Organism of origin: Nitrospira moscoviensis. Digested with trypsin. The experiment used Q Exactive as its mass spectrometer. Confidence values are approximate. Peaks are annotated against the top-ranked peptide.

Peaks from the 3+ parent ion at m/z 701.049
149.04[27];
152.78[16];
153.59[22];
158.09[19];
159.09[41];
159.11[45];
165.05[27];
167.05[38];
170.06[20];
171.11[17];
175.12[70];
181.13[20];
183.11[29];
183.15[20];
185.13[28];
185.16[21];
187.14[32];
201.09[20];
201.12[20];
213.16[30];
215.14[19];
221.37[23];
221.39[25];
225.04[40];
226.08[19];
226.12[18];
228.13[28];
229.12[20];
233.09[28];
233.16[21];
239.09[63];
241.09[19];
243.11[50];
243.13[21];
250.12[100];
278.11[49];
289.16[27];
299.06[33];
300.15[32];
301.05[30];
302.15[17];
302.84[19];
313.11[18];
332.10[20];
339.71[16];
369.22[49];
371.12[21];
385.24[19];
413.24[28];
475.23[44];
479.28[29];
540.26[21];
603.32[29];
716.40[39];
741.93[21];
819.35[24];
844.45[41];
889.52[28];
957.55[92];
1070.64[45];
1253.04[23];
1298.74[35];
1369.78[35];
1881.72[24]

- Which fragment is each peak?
  y(1)-NH3 at 158.09; y(1) at 175.12; a(2) at 250.12; b(2) at 278.11; y(2) at 289.16; internal AEV at 300.15; internal VIAE at 413.24; y(4) at 475.23; y(8)^2+ at 479.28; y(5) at 603.32; y(6) at 716.40; y(13)^2+ at 741.93; y(7) at 844.45; y(8) at 957.55; y(9) at 1070.64; y(11) at 1298.74; y(12) at 1369.78

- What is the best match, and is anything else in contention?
  NYNQVIAEVILQLKGENR, confident

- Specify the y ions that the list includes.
  y1, y2, y4, y5, y6, y7, y8, y9, y11, y12 and y13.

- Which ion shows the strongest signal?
  Ion a(2) is the peak at m/z 250.12: the first 2 residues (NY), charge 1+, minus CO.